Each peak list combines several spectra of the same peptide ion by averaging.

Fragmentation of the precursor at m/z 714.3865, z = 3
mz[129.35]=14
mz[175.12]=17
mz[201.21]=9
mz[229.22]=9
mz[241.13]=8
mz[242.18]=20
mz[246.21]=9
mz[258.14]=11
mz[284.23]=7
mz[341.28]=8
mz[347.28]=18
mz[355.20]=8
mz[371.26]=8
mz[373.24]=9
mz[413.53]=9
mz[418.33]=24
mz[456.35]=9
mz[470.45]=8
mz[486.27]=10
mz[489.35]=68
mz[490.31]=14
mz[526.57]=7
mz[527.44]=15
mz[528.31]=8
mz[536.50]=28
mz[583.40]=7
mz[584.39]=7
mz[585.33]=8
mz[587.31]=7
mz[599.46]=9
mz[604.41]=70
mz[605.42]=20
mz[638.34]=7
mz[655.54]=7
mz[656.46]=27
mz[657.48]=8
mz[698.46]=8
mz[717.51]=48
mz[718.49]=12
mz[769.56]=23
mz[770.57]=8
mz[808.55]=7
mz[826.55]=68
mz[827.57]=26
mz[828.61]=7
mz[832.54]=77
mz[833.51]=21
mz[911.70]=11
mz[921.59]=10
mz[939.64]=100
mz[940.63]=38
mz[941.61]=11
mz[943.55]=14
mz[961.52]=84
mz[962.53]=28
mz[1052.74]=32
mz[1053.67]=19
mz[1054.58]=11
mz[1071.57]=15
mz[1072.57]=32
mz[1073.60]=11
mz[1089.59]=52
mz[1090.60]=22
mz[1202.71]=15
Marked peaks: y1 +R 175.12, y2 +A 246.21, y3 +T 347.28, y4 +A 418.33, y5 +A 489.35, y6 +D 604.41, y7 +L 717.51, y8 +D 832.54, y9 +E 961.52, y10 +Q 1089.59, y11 +L 1202.71, b2 +KL 242.18, b3 +V 341.28, b4 +D 456.35, b5 +A 527.44, b6 +E 656.46, b7 +I 769.56, b8 +G 826.55, b9 +L 939.64, b9++ 470.45, b10 +L 1052.74, b12++ +QE 655.54, y6-NH3 587.31, y9-H2O 943.55, y10-H2O 1071.57, y10-NH3 1072.57, y10-H2O++ 536.50, b6-H2O 638.34, b9-H2O 921.59, y5 iso1 490.31, y6 iso1 605.42, b6 iso1 657.48, y7 iso1 718.49, b7 iso1 770.57, b8 iso1 827.57, y8 iso1 833.51, b9 iso1 940.63, y9 iso1 962.53, b10 iso1 1053.67, y10-NH3 iso1 1073.60, y10 iso1 1090.60
Proposed peptides:
  KLVDAEIGLLQEDLDAATAR (99%)
Molecular formula: C92H157N25O33; Monoisotopic mass: 2140.1376 Da; Intensity explained: 85%; Bond coverage: 18 of 19; Residues the ladder does not order: K1-L2

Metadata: Organism(s): Zea mays. The fragments were produced by HCD. Fragments were measured at unit resolution, so match them within 0.5 m/z.